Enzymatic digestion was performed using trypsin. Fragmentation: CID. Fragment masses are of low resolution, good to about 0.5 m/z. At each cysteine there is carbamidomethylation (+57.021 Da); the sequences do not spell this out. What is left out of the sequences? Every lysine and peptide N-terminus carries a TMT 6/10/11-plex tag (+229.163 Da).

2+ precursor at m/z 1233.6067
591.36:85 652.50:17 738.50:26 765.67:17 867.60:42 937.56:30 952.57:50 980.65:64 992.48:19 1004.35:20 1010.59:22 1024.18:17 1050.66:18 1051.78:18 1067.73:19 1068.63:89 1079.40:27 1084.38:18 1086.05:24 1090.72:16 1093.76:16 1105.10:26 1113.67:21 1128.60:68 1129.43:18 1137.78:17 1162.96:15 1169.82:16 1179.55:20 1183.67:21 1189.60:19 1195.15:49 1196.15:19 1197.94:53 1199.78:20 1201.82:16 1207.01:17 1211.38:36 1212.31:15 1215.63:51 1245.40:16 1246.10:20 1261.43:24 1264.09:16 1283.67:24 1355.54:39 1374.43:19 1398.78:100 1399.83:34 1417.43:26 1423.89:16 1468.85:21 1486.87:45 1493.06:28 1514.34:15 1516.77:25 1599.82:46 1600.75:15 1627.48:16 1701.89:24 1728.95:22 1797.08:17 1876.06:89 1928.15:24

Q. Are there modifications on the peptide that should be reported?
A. No modification to report.

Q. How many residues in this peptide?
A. Length: 19 residues.

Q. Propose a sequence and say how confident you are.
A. VFDFELSSEDMATLLSYNR - almost certain, 99%

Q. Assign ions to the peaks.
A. 652.50 -> y5; 765.67 -> y6; 937.56 -> y8; 1068.63 -> y9; 1183.67 -> y10; 1486.87 -> y13; 1599.82 -> y14; 1728.95 -> y15; 1876.06 -> y16; 591.36 -> b3; 738.50 -> b4; 867.60 -> b5; 980.65 -> b6; 1067.73 -> b7; 1283.67 -> b9; 1398.78 -> b10; 1701.89 -> b13; 1928.15 -> b15; 1050.66 -> y9-H2O or b7-NH3

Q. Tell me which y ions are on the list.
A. y5, y6, y8, y9, y10, y13, y14, y15 and y16.

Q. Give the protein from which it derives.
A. aldose reductase (Akr1b1, Q5U415), residues 276 to 294.

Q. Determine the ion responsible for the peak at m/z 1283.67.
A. m/z 1283.67 represents b9, namely the first 9 residues (VFDFELSSE), charge 1+.

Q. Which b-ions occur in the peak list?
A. b3, b4, b5, b6, b7, b9, b10, b13 and b15.